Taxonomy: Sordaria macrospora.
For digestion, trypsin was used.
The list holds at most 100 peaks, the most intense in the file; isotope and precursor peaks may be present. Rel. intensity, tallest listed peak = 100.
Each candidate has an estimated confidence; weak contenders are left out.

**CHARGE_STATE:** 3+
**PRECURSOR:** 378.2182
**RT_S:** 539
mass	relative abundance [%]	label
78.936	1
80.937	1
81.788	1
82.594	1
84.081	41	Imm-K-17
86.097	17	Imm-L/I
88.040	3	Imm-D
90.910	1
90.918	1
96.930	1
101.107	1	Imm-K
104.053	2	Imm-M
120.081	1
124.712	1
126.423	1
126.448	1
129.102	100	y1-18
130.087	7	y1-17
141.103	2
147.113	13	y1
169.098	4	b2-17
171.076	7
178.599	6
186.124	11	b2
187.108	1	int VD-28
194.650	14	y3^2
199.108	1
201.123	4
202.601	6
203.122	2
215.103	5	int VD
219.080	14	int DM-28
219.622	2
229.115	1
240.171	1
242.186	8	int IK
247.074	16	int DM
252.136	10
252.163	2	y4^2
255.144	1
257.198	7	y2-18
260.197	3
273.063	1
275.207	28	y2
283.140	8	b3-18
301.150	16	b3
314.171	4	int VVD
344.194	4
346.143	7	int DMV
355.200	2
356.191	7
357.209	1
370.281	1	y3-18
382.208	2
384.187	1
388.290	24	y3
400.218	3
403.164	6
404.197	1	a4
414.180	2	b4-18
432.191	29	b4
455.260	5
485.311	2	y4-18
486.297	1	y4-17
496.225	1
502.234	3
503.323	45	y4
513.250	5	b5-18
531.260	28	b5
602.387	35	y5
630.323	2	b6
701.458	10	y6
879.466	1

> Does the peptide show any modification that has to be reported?
No modifications to list.

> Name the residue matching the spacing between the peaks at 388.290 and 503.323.
The spacing comes out at 115.033. That corresponds to aspartate (D), residue mass 115.027.

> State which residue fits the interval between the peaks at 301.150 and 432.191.
A gap of 131.041 fits methionine (M), residue mass 131.040.

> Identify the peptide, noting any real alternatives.
GKDMVVDIKK, probability 0.99

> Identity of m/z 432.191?
m/z 432.191 is due to b4, that is, the first 4 residues (GKDM), charge 1+.

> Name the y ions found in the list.
y1, y2, y3, y4, y5 and y6.